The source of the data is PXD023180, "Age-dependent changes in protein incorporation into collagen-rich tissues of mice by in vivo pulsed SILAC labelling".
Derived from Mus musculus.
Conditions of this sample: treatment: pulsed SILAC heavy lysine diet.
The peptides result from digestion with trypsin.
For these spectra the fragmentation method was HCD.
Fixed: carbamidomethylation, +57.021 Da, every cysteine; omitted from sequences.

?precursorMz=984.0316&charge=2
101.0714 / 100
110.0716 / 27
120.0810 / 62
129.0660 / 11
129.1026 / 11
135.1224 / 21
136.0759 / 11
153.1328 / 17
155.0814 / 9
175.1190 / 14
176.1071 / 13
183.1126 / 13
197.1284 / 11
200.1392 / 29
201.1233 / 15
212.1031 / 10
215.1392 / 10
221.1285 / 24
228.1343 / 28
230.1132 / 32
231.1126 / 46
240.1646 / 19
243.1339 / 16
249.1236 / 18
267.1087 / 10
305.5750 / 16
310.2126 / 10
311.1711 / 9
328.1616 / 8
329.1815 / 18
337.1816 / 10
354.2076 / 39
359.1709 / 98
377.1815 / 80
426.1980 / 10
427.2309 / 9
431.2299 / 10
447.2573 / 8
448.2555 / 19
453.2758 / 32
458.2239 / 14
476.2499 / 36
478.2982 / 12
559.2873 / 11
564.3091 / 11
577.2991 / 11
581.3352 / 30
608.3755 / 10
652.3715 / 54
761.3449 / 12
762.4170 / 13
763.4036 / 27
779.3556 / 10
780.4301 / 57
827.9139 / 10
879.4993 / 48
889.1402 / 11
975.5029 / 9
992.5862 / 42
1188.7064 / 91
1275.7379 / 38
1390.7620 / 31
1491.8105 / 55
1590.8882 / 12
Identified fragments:
imm Q 101.0714
imm F 120.0810
y1-H2O 135.1224
y1 153.1328
int(VT-H2O) 183.1126
int(PV) 197.1284
int(QV-CO) 200.1392
int(VT) 201.1233
int(TQ-H2O) 212.1031
a2 221.1285
int(QV) 228.1343
int(TQ) 230.1132
b2-H2O 231.1126
y2 240.1646
b2 249.1236
int(PVL) 310.2126
int(TQV-H2O) 311.1711
int(QAQ) 328.1616
int(TQV) 329.1815
y3-NH3 337.1816
y3 354.2076
b3-H2O 359.1709
b3 377.1815
int(VQAQ) 427.2309
a4 448.2555
y4 453.2758
b4 476.2499
b5-H2O 559.2873
y5-NH3 564.3091
b5 577.2991
y5 581.3352
int(PVLVQA) 608.3755
y6 652.3715
b7-H2O 761.3449
y7-H2O 762.4170
y7-NH3 763.4036
b7 779.3556
y7 780.4301
y8 879.4993
y9 992.5862
y11 1188.7064
y12 1275.7379
y13 1390.7620
y14 1491.8105
y15 1590.8882
Sequence: FTQVTDSPVLVQAQVNSK[Label:13C(6)] (secure, 99%)
Mods: a heavy SILAC label on K18; Monoisotopic mass: 1966.0467 Da; Share of listed intensity explained: 86%; Bonds covered: 15 of 17; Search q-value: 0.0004; Taxon: Mus musculus; Measured neutral mass: 1966.049 Da; Residues the ladder does not order: F1-T2, P8-V9